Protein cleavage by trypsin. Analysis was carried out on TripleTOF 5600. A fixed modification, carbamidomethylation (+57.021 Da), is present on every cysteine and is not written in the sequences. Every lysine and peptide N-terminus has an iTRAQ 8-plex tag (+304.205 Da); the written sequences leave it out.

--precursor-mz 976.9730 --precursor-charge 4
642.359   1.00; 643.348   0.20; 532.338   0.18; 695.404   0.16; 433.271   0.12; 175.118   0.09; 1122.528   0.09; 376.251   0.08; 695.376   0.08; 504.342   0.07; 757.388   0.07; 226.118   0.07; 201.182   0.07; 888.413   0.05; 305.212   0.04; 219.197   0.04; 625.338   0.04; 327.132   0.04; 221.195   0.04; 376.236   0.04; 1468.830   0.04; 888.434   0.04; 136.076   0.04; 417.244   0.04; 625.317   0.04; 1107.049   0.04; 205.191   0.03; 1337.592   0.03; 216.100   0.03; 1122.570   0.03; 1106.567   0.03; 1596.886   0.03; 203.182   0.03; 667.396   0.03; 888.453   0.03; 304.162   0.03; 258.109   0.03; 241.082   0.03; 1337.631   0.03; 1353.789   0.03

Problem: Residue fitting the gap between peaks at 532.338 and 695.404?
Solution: The residue matching the gap of 163.066 is tyrosine (Y), residue mass 163.063.

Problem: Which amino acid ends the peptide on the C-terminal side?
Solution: R = arginine.

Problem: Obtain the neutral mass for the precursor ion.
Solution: Mass (neutral) 3903.863 Da, computed as (m/z − 1.00728) × 4.

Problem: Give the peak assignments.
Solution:
| m/z | ion |
|---|---|
| 136.076 | immonium Y |
| 175.118 | y1 |
| 216.100 | internal NT |
| 226.118 | internal PQ |
| 258.109 | internal QE |
| 304.162 | y2 |
| 305.212 | tag ion |
| 376.251 | b1 |
| 417.244 | y3 |
| 433.271 | b2 |
| 504.342 | a3 |
| 532.338 | b3 |
| 625.338 | y5-NH3 |
| 642.359 | y5 |
| 695.404 | b4 |
| 757.388 | y6 |
| 888.434 | y7 |
| 1106.567 | b15^2+ |
| 1122.528 | y9 |
| 1337.631 | y11 |
| 1353.789 | b7 |
| 1468.830 | b8 |
| 1596.886 | b9 |

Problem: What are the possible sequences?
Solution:
* AGVYPEKDQAENEDGVQENTFSMDPQLER (confidence 99%)

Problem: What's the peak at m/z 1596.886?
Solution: m/z 1596.886 is identified as b9, representing the first 9 residues (AGVYPEKDQ), charge 1+.

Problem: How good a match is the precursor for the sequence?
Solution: The mass error is -1.4 ppm, as the calculated m/z is 976.9743.